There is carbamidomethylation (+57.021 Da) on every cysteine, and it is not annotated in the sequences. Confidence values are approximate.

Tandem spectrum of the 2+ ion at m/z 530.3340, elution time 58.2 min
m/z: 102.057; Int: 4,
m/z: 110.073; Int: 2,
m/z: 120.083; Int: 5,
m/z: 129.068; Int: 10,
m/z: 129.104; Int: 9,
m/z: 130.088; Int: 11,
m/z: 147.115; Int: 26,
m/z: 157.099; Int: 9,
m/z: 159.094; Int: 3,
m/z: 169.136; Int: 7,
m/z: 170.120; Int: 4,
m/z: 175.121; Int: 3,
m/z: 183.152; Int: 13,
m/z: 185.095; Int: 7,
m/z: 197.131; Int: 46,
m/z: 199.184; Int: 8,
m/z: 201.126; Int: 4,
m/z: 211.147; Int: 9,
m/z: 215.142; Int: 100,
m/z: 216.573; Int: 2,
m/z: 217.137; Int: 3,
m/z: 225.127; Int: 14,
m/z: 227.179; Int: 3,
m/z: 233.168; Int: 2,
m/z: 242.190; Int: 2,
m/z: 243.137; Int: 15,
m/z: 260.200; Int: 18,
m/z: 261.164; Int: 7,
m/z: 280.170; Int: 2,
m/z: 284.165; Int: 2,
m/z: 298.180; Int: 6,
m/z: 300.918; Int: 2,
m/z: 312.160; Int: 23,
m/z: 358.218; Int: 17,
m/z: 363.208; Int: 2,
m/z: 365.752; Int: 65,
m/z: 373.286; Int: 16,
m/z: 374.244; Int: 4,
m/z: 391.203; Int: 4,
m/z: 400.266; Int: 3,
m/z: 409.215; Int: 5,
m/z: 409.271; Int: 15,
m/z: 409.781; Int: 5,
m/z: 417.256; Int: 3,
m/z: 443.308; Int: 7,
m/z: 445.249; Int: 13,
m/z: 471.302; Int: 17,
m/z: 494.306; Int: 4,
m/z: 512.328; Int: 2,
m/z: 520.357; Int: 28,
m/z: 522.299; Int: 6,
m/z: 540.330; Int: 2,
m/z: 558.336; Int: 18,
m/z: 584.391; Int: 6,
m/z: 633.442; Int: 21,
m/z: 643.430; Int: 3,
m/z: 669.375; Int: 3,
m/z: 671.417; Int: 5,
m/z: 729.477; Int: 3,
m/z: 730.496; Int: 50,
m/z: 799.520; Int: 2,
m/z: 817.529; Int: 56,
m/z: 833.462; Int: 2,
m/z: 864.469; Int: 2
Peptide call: EISPLFIIK
Match confidence: high
Modifications: none | Calculated mass: 1058.6376 Da | Precursor mass error: +15.0 ppm | Matched intensity: 81% | Bonds covered: 7 of 8 | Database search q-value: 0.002 | Neutral mass: 1058.653 Da | Stretches of unproven order: E1-I2
Labelled peaks:
a2	215.142
y6++	365.752
y7	817.529
y6	730.496
y4	520.357
y1	147.115
b3-H2O	312.160
y5	633.442
y2	260.200
internal PLFI	471.302
internal PLF	358.218
y3	373.286
y7++	409.271
b2	243.137
b2-H2O	225.127
internal PL-CO	183.152
internal SPLF	445.249
y1-NH3	130.088
internal SP-CO	157.099
internal PL	211.147
y1-H2O	129.104
internal II-CO	199.184
internal SP	185.095
internal LF	261.164
internal ISP	298.180
internal PLFII	584.391
b5-H2O	522.299
F immonium	120.083
b4-H2O	409.215
a1	102.057
internal IS	201.126
y7-H2O++	400.266
internal II	227.179
b6-H2O	669.375
internal LF-CO	233.168
y7-H2O	799.520
y2-H2O	242.190
internal ISP-H2O	280.170

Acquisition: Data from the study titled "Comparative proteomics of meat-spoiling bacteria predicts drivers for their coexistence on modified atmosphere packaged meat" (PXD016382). Digestion enzyme: trypsin. Acquisition: HCD on Q Exactive HF-X.